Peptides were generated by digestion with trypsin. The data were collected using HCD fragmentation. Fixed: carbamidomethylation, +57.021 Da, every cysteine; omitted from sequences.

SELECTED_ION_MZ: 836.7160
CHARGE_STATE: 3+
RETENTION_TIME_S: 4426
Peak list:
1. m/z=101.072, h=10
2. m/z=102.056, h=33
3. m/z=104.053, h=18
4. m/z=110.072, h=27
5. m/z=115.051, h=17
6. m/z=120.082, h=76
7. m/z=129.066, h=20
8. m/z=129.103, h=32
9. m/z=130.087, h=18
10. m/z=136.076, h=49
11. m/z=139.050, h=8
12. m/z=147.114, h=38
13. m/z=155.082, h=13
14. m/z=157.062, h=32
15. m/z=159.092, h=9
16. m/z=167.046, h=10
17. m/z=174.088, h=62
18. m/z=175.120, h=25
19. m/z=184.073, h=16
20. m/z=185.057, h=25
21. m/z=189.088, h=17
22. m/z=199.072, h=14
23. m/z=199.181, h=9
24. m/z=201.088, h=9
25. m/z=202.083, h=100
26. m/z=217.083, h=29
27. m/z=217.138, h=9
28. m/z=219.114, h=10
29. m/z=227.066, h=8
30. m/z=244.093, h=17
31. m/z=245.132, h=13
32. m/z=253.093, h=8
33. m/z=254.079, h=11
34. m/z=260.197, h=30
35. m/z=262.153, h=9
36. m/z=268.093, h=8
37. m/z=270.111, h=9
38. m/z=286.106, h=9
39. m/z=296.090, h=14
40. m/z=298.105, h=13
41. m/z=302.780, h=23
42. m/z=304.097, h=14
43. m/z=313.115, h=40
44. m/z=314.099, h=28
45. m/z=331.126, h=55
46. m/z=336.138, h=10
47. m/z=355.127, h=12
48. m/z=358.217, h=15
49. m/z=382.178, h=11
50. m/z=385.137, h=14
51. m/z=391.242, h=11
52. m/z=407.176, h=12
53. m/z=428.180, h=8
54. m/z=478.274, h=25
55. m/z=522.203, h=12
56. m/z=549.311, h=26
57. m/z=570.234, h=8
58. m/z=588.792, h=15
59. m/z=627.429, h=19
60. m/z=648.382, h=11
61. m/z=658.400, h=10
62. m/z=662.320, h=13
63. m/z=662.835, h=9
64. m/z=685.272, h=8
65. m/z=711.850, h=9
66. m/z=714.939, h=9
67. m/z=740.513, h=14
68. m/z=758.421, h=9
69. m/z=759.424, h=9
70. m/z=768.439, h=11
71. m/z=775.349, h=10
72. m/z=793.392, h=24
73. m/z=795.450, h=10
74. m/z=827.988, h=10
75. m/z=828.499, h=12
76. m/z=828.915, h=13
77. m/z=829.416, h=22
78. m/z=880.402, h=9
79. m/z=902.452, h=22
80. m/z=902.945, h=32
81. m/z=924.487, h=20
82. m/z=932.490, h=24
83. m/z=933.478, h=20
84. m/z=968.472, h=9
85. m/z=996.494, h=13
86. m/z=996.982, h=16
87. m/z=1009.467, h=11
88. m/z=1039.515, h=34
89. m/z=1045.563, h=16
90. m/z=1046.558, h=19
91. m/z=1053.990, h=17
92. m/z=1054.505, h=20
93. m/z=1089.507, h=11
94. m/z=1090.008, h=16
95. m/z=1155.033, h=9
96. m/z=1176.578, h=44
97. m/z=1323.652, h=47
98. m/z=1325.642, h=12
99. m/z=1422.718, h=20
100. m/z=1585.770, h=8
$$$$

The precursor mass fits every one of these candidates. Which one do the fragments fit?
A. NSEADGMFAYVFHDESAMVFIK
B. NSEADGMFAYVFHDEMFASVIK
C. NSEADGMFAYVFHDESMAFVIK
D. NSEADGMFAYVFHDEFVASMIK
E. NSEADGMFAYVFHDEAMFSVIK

Option D.

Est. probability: 0.99
Labelled peaks:
147.11,y1
260.20,y2
391.24,y3
478.27,y4
549.31,y5
648.38,y6
795.45,y7
924.49,y8
1039.52,y9
1176.58,y10
588.79,y10++
1323.65,y11
662.32,y11++
1422.72,y12
711.85,y12++
1585.77,y13
793.39,y13++
828.92,y14++
902.45,y15++
1053.99,y18++
1089.51,y19++
202.08,b2
331.13,b3
129.10,y1-H2O
130.09,y1-NH3
184.07,b2-H2O
185.06,b2-NH3
313.12,b3-H2O
314.10,b3-NH3
385.14,b4-NH3
174.09,a2
189.09,int(SE-CO)
199.07,int(SE-H2O)
201.09,int(EA)
217.08,int(SE)
217.14,int(MI-CO)
219.11,int(FA)
244.09,int(ADG)
245.13,int(MI)
253.09,int(HD)
304.10,int(DGM)
336.14,int(GMF)
382.18,int(FAY)
407.18,int(GMFA)
102.06,imm E
104.05,imm M
110.07,imm H
120.08,imm F
136.08,imm Y
829.42,y14++ isotope
1090.01,y19++ isotope